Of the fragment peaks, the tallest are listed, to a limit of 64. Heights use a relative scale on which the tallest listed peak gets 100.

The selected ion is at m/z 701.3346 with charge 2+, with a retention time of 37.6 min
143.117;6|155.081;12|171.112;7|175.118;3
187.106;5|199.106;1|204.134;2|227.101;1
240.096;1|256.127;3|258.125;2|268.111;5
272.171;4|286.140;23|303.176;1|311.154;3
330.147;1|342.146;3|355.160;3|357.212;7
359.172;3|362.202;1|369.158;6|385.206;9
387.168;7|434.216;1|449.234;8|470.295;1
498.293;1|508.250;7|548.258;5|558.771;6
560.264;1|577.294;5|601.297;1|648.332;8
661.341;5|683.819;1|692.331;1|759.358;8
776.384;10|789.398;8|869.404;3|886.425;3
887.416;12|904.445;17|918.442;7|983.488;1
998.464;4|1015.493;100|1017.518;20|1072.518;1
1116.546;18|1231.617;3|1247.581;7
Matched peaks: 175.118 is y1, 303.176 is y2, 434.216 is y3, 548.258 is y4, 661.341 is y5, 789.398 is y6, 918.442 is y7, 1015.493 is y8, 508.250 is y8^2, 1116.546 is y9, 558.771 is y9^2, 1247.581 is y10, 155.081 is b2, 387.168 is b4, 998.464 is y8-17, 268.111 is b3-18, 369.158 is b4-18, 258.125 is a3, 359.172 is a4, 692.331 is prec-18^2, 199.106 is internal TP, 227.101 is internal PE, 330.147 is internal PMT, 355.160 is internal PEQ
Candidate: GPMTPEQLNMQR
Certainty: almost certain
Runners-up: n/a
Mods: none | Chemical formula: C57H96N18O19S2 | Calculated monoisotopic mass: 1400.6541 Da | Precursor mass error: +0.4 ppm | Intensity explained: 54% | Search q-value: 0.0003 | Order not shown by the fragments: G1-P2
Probable co-eluting peptide: GLDVIQQAQSGTGK (2+, m/z 701.37): 171.112 is b2, 204.134 is y2, 286.140 is b3, 362.202 is y4, 385.206 is b4, 449.234 is y5, 498.293 is b5, 577.294 is y6, 648.332 is y7, 776.384 is y8, 904.445 is y9, 1231.617 is y12

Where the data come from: Source species: Arabidopsis thaliana. The protein sample was treated with trypsin for digestion.